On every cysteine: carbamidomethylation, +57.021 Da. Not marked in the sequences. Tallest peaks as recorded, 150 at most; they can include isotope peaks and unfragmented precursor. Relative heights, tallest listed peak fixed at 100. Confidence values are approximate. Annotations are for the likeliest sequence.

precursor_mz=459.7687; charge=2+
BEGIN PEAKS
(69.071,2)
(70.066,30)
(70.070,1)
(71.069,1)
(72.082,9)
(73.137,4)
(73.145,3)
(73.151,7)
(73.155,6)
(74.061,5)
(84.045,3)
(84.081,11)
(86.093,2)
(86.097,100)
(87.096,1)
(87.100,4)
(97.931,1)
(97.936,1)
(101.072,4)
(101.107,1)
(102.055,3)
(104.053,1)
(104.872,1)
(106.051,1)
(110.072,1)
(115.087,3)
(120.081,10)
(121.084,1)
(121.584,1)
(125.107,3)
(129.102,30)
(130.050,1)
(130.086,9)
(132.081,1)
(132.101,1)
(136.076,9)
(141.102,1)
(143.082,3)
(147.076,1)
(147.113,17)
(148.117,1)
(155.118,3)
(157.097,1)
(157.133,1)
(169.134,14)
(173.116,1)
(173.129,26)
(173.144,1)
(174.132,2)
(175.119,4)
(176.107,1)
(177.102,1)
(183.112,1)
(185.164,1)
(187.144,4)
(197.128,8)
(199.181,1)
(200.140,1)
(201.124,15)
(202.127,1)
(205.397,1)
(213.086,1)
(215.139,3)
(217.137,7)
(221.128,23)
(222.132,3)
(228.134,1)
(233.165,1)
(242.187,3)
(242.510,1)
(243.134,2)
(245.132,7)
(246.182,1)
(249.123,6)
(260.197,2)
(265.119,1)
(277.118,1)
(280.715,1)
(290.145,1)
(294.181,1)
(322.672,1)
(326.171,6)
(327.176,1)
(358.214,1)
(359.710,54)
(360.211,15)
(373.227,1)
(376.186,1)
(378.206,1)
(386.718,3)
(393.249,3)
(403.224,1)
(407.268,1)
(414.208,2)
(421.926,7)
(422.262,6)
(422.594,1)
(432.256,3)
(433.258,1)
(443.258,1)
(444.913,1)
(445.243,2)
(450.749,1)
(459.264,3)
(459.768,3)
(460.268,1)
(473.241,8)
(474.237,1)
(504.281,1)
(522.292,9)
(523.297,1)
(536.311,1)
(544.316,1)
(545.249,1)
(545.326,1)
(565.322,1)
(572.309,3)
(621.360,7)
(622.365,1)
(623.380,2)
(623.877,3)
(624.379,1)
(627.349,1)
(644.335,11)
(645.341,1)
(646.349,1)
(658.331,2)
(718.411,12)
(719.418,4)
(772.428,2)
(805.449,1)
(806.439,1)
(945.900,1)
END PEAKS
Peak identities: 147.113 y1+ +K | 246.182 y2+ +V | 393.249 y3+ +F | 522.292 y4+ +E | 621.360 y5+ +V | 718.411 y6+ +P | 359.710 y6++ | 805.449 y7+ +S | 403.224 y7++ | 201.124 b2+ +LS | 772.428 b7+ | 129.102 y1-H2O+ | 130.086 y1-NH3+ | 504.281 y4-H2O+ | 183.112 b2-H2O+ | 173.129 a2+ | 459.768 parent++ | 169.134 int(PV-CO) | 197.128 int(PV) | 249.123 int(EF-CO) | 277.118 int(EF) | 326.171 int(PVE) | 376.186 int(VEF) | 473.241 int(PVEF) | 572.309 int(PVEFV) | 70.066 imm. P | 72.082 imm. V | 84.045 imm. E-H2O | 84.081 imm. K-NH3 | 86.097 imm. L/I | 101.107 imm. K | 102.055 imm. E | 120.081 imm. F | 71.069 imm. P isotope | 87.100 imm. L/I isotope | 121.084 imm. F isotope | 148.117 y1+ isotope | 174.132 a2+ isotope | 202.127 b2+ isotope | 327.176 int(PVE) isotope | 360.211 y6++ isotope | 460.268 parent++ isotope | 523.297 y4+ isotope | 622.365 y5+ isotope | 719.418 y6+ isotope
ID: LSPVEFVK (prob. 99%)
Elemental formula: C44H71N9O12
Mass error: +0.7 ppm
Share of listed intensity explained: 68%
Bond coverage: 7 of 7
Taxon: Nematostella vectensis
Precursor neutral mass: 917.523 Da

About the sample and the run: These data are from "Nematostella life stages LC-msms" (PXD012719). The biological material was derived from Nematostella vectensis. For digestion, trypsin was used. Mass spectrometer: Q Exactive. Fragmentation method: HCD.